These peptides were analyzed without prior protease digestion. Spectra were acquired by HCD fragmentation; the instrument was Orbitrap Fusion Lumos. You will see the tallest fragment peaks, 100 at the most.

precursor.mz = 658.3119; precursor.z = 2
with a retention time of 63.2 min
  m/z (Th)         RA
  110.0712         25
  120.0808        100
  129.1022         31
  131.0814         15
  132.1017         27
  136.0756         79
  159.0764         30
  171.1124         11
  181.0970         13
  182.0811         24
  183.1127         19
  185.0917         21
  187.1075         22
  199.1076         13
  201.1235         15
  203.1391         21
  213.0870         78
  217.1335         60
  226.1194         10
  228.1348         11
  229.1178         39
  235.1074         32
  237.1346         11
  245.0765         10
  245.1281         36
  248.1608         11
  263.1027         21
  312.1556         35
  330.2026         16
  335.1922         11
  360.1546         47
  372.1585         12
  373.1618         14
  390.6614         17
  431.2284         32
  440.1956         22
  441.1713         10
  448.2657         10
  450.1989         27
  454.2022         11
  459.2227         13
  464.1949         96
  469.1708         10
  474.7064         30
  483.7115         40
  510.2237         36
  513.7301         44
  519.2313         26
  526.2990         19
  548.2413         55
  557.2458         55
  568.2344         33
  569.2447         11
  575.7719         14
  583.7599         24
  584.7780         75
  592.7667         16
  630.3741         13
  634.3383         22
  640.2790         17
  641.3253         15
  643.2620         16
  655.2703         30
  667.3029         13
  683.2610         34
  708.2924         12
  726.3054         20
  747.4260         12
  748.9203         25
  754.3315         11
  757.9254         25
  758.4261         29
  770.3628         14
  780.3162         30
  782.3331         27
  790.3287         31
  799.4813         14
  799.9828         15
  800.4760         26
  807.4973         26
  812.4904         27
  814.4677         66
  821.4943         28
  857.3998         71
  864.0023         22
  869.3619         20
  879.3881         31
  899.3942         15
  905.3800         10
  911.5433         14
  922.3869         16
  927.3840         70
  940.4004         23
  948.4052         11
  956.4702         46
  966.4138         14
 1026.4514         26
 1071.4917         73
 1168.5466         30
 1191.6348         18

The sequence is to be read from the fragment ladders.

The precursor, m/z 658.3119 with charge state 2+, has neutral mass 1314.609 Da.

y ions in order from the C-terminus, measured from water plus a proton (19.018):
y1 132.1017: +113.0839 = L/I
y2 203.1391: +71.0374 = A
y(n) 526.2990: +323.1599 = a gap (residues unknown)
y(n) 641.3253: +115.0263 = D
y(n) 770.3628: +129.0375 = E
y(n) 857.3998: +87.0370 = S
y(n) 956.4702: +99.0704 = V
y(n) 1071.4917: +115.0215 = D
y(n) 1168.5466: +97.0549 = P
Remainder from the last y ion to MH+: 147.07 = F

Stepping through the b ions from the N-terminus, beginning from a proton (1.007):
b2 245.1281: +244.1208 = a gap, perhaps F + P, or L/I + M
b3 360.1546: +115.0265 = D
b4 459.2227: +99.0681 = V
b(n) 790.3287: +331.1060 = a gap (residues unknown)
b(n) 927.3840: +137.0553 = H
b(n) 1026.4514: +99.0674 = V
Between the last b ion and the whole peptide (MH+ - H2O): 271.15 = a gap (residues unknown)

b 1026.4514 plus y 203.1391 differs from the neutral mass plus two protons by 87.03 = S

So the match is FPDVSEDHVSAL, and its mass works out to 1314.609 Da. These steps cannot tell L from I.

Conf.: near certain
Ions assigned: [(110.0712, "imm H"), (120.0808, "imm F"), (131.0814, "SA-CO internal"), (132.1017, "y(1)"), (159.0764, "SA internal"), (185.0917, "PD-CO internal"), (187.1075, "VS internal"), (203.1391, "y(2)"), (213.0870, "PD internal"), (217.1335, "a(2)"), (237.1346, "HV internal"), (245.0765, "ED internal"), (245.1281, "b(2)"), (312.1556, "PDV internal"), (360.1546, "b(3)"), (431.2284, "a(4)"), (459.2227, "b(4)"), (464.1949, "b(8)²⁺"), (469.1708, "SEDH internal"), (513.7301, "b(9)²⁺"), (526.2990, "y(5)"), (548.2413, "b(10)-H2O²⁺"), (557.2458, "b(10)²⁺"), (575.7719, "y(11)-H2O²⁺"), (583.7599, "b(11)-H2O²⁺"), (584.7780, "y(11)²⁺"), (592.7667, "b(11)²⁺"), (641.3253, "y(6)"), (770.3628, "y(7)"), (790.3287, "b(7)"), (857.3998, "y(8)"), (899.3942, "a(8)"), (927.3840, "b(8)"), (956.4702, "y(9)"), (1026.4514, "b(9)"), (1071.4917, "y(10)"), (1168.5466, "y(11)")]